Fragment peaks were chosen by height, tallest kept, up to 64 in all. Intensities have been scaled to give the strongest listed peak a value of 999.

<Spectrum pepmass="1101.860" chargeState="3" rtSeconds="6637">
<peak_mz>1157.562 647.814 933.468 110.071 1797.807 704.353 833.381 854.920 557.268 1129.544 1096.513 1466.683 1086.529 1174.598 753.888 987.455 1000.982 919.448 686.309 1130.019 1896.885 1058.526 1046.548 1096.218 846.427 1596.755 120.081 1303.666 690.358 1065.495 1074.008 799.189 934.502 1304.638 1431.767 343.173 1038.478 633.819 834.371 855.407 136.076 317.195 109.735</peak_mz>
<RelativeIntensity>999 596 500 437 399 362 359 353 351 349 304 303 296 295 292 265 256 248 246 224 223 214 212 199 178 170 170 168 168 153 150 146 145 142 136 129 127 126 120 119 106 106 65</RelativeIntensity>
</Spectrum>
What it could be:
* RADVDEFPGVAHLVSDEYEQISSEALEAAR, very high, 99%
Mods: none | Elemental formula: C142H219N39O52 | Residues the ladder does not order: R1-D3, V4-D5, P8-G9, S15-D16, S23-E27, A28-R30
Annotated peaks: 317.195: y3 | 846.427: y8 | 933.468: y9 | 1046.548: y10 | 1174.598: y11 | 1303.666: y12 | 1797.807: y16 | 1896.885: y17 | 1074.008: y19 2+ | 343.173: b3 | 557.268: b5 | 686.309: b6 | 833.381: b7 | 987.455: b9 | 1086.529: b10 | 1157.562: b11 | 647.814: b12 2+ | 704.353: b13 2+ | 753.888: b14 2+ | 854.920: b16 2+ | 919.448: b17 2+ | 1000.982: b18 2+ | 1065.495: b19 2+ | 1058.526: a10 | 110.071: imm H | 120.081: imm F | 136.076: imm Y

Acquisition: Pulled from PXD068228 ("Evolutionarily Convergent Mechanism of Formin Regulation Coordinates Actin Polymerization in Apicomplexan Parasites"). Source species: Toxoplasma gondii ME49. Sample conditions: strain: ME49; extract: in-gel tryptic digest. The enzyme used for digestion was trypsin. What were the spectra measured on? Orbitrap Eclipse.